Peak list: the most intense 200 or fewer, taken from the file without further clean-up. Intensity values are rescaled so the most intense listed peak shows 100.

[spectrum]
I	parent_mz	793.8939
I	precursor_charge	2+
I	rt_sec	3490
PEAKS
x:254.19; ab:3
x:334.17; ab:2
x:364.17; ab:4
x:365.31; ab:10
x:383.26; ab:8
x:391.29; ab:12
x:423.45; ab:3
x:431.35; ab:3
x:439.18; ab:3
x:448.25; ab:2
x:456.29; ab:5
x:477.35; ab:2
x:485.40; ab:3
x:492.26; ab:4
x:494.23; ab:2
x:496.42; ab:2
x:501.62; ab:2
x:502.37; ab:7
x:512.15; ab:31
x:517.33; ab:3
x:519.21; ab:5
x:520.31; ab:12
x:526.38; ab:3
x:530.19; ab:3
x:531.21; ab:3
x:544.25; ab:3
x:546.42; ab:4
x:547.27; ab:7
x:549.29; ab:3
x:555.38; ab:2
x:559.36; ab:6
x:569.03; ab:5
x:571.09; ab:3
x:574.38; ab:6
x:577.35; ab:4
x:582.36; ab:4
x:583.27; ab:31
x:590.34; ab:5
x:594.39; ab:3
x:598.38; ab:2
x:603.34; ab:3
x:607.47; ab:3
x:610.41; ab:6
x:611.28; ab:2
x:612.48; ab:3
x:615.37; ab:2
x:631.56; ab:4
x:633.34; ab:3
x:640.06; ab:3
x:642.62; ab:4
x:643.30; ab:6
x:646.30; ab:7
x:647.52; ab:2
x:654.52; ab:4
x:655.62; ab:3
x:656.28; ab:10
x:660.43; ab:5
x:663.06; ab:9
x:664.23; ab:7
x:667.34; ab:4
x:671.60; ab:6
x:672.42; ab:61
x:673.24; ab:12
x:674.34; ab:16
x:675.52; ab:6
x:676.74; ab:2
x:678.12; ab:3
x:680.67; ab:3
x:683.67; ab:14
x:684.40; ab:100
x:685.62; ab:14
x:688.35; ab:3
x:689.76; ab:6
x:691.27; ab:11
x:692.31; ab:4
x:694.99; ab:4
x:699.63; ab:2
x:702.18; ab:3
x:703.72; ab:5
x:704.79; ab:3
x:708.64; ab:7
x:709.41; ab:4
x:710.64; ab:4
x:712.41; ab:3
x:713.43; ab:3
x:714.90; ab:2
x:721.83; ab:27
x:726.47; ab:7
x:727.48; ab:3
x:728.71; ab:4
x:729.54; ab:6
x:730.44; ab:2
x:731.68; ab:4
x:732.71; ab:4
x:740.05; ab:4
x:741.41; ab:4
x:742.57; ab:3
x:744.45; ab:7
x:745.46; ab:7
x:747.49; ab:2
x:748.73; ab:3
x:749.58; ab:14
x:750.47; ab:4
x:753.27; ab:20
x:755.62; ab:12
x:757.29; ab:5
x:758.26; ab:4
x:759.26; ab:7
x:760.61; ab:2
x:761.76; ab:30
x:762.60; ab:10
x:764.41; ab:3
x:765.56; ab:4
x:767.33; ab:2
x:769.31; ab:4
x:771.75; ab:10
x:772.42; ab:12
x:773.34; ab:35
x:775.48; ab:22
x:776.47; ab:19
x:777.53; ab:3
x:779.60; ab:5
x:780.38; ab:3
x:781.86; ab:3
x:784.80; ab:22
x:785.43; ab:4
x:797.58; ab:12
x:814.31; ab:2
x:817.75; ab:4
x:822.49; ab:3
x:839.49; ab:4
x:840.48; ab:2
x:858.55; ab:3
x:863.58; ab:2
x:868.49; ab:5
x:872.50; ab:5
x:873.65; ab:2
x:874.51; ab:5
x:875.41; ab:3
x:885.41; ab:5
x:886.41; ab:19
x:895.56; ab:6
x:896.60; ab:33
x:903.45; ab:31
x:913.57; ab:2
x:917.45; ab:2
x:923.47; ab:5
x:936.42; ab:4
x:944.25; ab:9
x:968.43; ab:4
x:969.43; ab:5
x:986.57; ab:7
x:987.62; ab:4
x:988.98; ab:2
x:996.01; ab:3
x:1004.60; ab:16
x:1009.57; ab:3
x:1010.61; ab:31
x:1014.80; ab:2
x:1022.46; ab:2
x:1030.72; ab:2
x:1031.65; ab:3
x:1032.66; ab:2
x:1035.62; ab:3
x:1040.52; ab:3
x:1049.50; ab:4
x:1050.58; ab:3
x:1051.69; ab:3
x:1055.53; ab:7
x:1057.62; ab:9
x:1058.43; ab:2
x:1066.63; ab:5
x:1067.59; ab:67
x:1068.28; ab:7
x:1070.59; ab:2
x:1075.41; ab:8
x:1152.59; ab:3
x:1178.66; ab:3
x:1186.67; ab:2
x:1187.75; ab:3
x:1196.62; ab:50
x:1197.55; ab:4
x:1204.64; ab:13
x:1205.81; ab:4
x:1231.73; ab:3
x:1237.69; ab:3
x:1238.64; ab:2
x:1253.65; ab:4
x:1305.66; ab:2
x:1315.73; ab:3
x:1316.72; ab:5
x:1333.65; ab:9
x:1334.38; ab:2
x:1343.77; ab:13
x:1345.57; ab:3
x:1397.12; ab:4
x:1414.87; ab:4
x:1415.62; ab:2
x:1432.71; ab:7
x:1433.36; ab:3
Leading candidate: SGVM(+15.99)EGNVITAEEVK(+8.01)
Certainty: confident
Monoisotopic mass: 1585.7749 Da
Precursor error: -1.0 ppm
Cleavages seen: 13 of 14
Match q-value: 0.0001
Source protein: Large ribosomal subunit protein uL10 (rplJ, A6QEJ1)
Location: 110-124
Observed mass: 1585.773 Da
Ions assigned:
y2: 254.19
y3-H2O: 365.31
y3: 383.26
b4: 391.29
a5: 492.26
y4: 512.15
b5: 520.31
a6: 549.29
b6: 577.35
y5: 583.27
y12++: 672.42
b7-NH3: 674.34
b7-NH3 iso1: 675.52
y6: 684.40
b7: 691.27
b7 iso1: 692.31
y13++: 721.83
b8-H2O: 772.42
b8-NH3: 773.34
parent-H2O++: 784.80
y7: 797.58
b9-H2O: 885.41
b9-NH3: 886.41
y8: 896.60
b9: 903.45
b10: 1004.60
y9: 1010.61
b11-H2O: 1057.62
y10: 1067.59
b11: 1075.41
y11-H2O: 1178.66
y11: 1196.62
y11 iso1: 1197.55
b12: 1204.64
b12 iso1: 1205.81
b13: 1333.65
y12: 1343.77
b14: 1432.71

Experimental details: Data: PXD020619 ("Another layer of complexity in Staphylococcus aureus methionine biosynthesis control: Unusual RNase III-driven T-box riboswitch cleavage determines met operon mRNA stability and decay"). The sample material stems from Staphylococcus aureus subsp. aureus str. Newman. The enzyme used for digestion was trypsin. Fragmented by CID. Fragment masses are of low resolution, good to about 0.5 m/z.